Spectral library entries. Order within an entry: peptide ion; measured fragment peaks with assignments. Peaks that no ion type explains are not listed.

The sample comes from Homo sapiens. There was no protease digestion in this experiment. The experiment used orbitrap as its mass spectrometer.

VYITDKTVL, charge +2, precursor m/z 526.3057
84.081 ; intensité 11 K-NH3 immonium / 86.097 ; intensité 40 L/I immonium / 132.102 ; intensité 15 y1 / 136.076 ; intensité 63 Y immonium / 173.129 ; intensité 2 int(TV-CO) / 187.144 ; intensité 1 int(IT-CO) / 201.123 ; intensité 3 int(TV) / 215.139 ; intensité 4 int(IT)
235.144 ; intensité 100 a2 / 244.129 ; intensité 8 int(DK) / 249.160 ; intensité 8 int(YI-CO) / 263.139 ; intensité 51 b2 / 277.155 ; intensité 4 int(YI) / 327.167 ; intensité 2 int(TDK-H2O) / 330.166 ; intensité 2 int(ITD) / 345.178 ; intensité 12 int(TDK)
376.223 ; intensité 2 b3 / 378.201 ; intensité 1 int(YIT) / 444.245 ; intensité 4 int(DKTV) / 446.226 ; intensité 8 int(TDKT) / 458.261 ; intensité 11 int(ITDK) / 460.311 ; intensité 5 y4 / 517.300 ; intensité 1 precursor-H2O++ / 575.340 ; intensité 6 y5
658.378 ; intensité 24 y6-H2O / 676.388 ; intensité 30 y6 / 771.457 ; intensité 1 y7-H2O / 789.473 ; intensité 30 y7 / 803.429 ; intensité 8 b7-H2O / 821.439 ; intensité 11 b7 / 952.539 ; intensité 4 y8
ID confidence: 99%

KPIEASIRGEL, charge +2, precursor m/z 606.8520
84.082 ; intensité 19 K-NH3 immonium / 86.097 ; intensité 5 L/I immonium / 101.108 ; intensité 2 a1 / 132.102 ; intensité 2 y1 / 226.156 ; intensité 5 b2 / 294.183 ; intensité 2 y5++ / 321.229 ; intensité 2 b3-H2O / 339.238 ; intensité 2 b3
597.849 ; intensité 2 precursor-H2O++ / 674.386 ; intensité 2 y6 / 745.422 ; intensité 9 y7 / 874.462 ; intensité 25 y8 / 987.543 ; intensité 16 y9 / 1084.605 ; intensité 56 y10 / 1212.698 ; intensité 100 precursor
ID confidence: 99%

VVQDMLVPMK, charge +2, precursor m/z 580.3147
84.045 ; intensité 5 Q-NH3 immonium / 84.082 ; intensité 3 K-NH3 immonium / 86.097 ; intensité 12 L/I immonium / 101.071 ; intensité 14 Q immonium / 104.053 ; intensité 4 M immonium / 129.102 ; intensité 6 y1-H2O / 130.087 ; intensité 2 y1-NH3 / 147.113 ; intensité 10 y1
171.149 ; intensité 62 a2 / 199.144 ; intensité 23 b2 / 201.106 ; intensité 3 int(PM-CO) / 228.135 ; intensité 4 int(VQ) / 229.100 ; intensité 6 int(PM) / 244.093 ; intensité 5 int(QD) / 247.075 ; intensité 3 int(DM) / 278.153 ; intensité 6 y2
327.203 ; intensité 4 b3 / 343.161 ; intensité 3 int(VQD) / 360.159 ; intensité 6 int(DML) / 375.133 ; intensité 6 int(QDM) / 375.206 ; intensité 100 y3 / 459.228 ; intensité 5 int(DMLV) / 474.274 ; intensité 17 y4 / 488.217 ; intensité 8 int(QDML)
587.359 ; intensité 7 y5 / 718.399 ; intensité 9 y6 / 833.428 ; intensité 23 y7 / 943.472 ; intensité 36 y8-H2O / 944.457 ; intensité 7 y8-NH3 / 961.486 ; intensité 38 y8 / 1060.551 ; intensité 1 y9
ID confidence: 99%

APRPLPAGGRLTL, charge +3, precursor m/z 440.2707
132.102 ; intensité 10 y1 / 141.103 ; intensité 8 a2 / 169.097 ; intensité 3 b2 / 211.145 ; intensité 3 int(PL) / 211.630 ; intensité 2 b4++ / 325.199 ; intensité 4 b3 / 464.298 ; intensité 4 int(PRPL) / 507.341 ; intensité 55 a5
535.336 ; intensité 100 b5 / 616.378 ; intensité 76 y6 / 632.388 ; intensité 8 b6 / 687.415 ; intensité 60 y7 / 784.469 ; intensité 33 y8
ID confidence: 99%

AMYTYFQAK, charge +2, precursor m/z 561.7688
84.045 ; intensité 6 Q-NH3 immonium / 84.081 ; intensité 5 K-NH3 immonium / 101.072 ; intensité 5 Q immonium / 104.053 ; intensité 9 M immonium / 120.081 ; intensité 16 F immonium / 129.103 ; intensité 7 y1-H2O / 136.076 ; intensité 63 Y immonium / 147.113 ; intensité 6 y1
175.090 ; intensité 72 a2 / 203.085 ; intensité 36 b2 / 218.150 ; intensité 6 y2 / 237.123 ; intensité 17 int(YT-CO) / 247.108 ; intensité 3 int(YT-H2O) / 265.118 ; intensité 13 int(YT) / 276.134 ; intensité 7 int(FQ) / 328.198 ; intensité 6 y3-H2O
329.182 ; intensité 7 y3-NH3 / 346.208 ; intensité 9 y3 / 347.172 ; intensité 2 int(FQA) / 366.149 ; intensité 2 b3 / 439.198 ; intensité 6 int(YFQ) / 451.722 ; intensité 3 y7-H2O++ / 493.277 ; intensité 25 y4 / 656.341 ; intensité 46 y5
757.390 ; intensité 71 y6 / 902.441 ; intensité 9 y7-H2O / 920.452 ; intensité 100 y7
ID confidence: 99%

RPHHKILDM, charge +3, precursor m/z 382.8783
84.082 ; intensité 74 K-NH3 immonium / 86.097 ; intensité 56 L/I immonium / 88.040 ; intensité 4 D immonium / 104.053 ; intensité 44 M immonium / 110.072 ; intensité 42 H immonium / 150.059 ; intensité 68 y1 / 229.119 ; intensité 5 int(LD) / 247.075 ; intensité 4 y2-H2O
254.161 ; intensité 100 b2 / 264.643 ; intensité 4 b4++ / 265.085 ; intensité 19 y2 / 266.161 ; intensité 9 int(HK) / 275.125 ; intensité 10 int(HH) / 373.211 ; intensité 37 b3-H2O / 379.245 ; intensité 5 int(HKI) / 391.221 ; intensité 28 b3
447.237 ; intensité 7 y7++ / 528.279 ; intensité 31 b4 / 619.349 ; intensité 5 y5 / 656.376 ; intensité 71 b5 / 741.461 ; intensité 20 a6 / 751.447 ; intensité 61 b6-H2O / 756.405 ; intensité 18 y6 / 769.460 ; intensité 69 b6
854.549 ; intensité 26 a7 / 882.541 ; intensité 26 b7 / 969.573 ; intensité 11 a8 / 997.569 ; intensité 48 b8
ID confidence: 99%